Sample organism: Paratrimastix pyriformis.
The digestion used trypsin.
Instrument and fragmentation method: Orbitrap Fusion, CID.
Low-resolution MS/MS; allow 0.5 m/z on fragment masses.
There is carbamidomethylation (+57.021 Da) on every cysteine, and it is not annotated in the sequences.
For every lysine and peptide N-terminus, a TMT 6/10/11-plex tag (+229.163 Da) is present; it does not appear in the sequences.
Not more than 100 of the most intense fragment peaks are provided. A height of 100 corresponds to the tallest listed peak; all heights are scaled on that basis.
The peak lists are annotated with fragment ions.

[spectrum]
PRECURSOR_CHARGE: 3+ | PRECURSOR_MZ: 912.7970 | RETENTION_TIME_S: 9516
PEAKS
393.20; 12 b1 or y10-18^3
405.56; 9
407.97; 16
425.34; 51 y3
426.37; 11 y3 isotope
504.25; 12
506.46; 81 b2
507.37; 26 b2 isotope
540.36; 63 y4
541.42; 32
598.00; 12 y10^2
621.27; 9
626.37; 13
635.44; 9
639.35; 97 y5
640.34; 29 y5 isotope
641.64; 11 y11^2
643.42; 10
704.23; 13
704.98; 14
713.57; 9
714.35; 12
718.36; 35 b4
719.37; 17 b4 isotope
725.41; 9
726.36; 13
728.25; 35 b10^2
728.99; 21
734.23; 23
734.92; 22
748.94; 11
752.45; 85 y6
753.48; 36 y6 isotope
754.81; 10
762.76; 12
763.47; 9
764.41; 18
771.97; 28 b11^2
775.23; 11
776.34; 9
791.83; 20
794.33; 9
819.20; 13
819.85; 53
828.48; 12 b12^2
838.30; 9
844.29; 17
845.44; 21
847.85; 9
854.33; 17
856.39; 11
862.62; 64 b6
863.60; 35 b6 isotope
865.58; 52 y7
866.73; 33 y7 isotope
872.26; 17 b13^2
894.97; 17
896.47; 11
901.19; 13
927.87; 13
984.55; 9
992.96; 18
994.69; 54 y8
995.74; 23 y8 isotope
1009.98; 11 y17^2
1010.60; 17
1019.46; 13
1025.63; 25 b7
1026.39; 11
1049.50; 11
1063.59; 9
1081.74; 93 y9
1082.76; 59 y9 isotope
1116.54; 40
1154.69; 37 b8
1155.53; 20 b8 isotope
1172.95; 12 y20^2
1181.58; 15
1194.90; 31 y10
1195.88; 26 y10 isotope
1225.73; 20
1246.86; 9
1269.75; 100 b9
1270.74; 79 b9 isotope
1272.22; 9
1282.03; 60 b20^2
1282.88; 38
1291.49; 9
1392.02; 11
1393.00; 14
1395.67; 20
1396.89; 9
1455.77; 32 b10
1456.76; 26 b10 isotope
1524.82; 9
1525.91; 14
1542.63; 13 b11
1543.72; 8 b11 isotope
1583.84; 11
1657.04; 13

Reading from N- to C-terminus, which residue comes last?
It is arginine (R).

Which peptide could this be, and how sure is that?
YLPDGSYEDWSLSELIVDHLR [99%]